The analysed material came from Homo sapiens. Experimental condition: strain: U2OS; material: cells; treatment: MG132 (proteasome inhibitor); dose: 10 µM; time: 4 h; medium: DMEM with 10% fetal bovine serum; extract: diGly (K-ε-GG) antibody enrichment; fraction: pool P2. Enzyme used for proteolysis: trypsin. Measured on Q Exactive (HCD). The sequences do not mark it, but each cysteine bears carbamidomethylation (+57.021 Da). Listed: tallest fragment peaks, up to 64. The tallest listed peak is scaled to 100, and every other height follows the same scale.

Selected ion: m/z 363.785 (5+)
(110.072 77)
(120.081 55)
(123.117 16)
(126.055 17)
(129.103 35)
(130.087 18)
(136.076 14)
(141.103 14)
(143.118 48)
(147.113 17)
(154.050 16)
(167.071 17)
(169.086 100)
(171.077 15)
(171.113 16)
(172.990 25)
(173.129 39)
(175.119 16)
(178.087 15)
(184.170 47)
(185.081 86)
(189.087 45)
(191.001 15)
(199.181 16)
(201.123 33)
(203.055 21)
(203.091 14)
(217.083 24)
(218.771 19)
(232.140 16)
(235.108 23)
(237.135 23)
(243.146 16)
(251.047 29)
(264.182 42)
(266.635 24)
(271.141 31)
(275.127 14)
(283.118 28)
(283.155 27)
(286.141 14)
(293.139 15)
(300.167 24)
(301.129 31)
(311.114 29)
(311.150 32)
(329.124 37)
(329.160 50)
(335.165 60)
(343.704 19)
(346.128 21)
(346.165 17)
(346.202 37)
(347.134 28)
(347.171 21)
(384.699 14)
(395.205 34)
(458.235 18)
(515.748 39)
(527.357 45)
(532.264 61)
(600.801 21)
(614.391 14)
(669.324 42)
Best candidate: GK(gg)VSEGIDFVHHYGR
Confidence: confident
Monoisotopic mass: 1813.8860 Da
Matched intensity: 28%
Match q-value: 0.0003
Source protein: General transcription and DNA repair factor IIH helicase subunit XPD (ERCC2, P18074)
Residues: 602-616
Protein's organism: Homo sapiens
Precursor neutral mass: 1813.889 Da
Fragment annotation: H immonium = 110.072; F immonium = 120.081; Y immonium = 136.076; y1 = 175.119; y2 = 232.140; y4(2+) = 266.635; internal-GID = 286.141; b2 = 300.167; y5(2+) = 335.165; y6(2+) = 384.699; y3 = 395.205; y7(2+) = 458.235; y8(2+) = 515.748; y4 = 532.264; y10(2+) = 600.801; y5 = 669.324